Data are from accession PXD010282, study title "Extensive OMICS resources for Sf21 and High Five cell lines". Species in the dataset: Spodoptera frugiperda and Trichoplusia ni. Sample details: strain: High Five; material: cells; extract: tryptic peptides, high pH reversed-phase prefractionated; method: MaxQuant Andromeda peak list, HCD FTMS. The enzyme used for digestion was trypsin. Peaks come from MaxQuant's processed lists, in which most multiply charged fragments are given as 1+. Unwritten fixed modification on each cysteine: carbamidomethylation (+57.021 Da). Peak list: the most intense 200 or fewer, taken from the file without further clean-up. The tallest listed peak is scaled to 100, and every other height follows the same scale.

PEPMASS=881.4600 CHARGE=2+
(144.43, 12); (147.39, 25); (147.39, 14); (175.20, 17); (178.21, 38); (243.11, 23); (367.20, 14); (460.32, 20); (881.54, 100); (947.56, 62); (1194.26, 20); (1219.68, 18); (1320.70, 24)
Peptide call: GANAQTSNAPQYVTLVK
ID confidence: 90%
Alternatives: none close
Mods: none
Molecular formula: C76H124N22O26
Calculated monoisotopic mass: 1760.9057 Da
Precursor error: -0.2 ppm
Explained intensity: 38%
Protein match: Host cell factor 1 (LOC113499867, A0A7E5W6G8)
Species: Trichoplusia ni
What each peak is: b3 243.11, y4 460.32, y8 947.56, y11 1219.68, y12 1320.70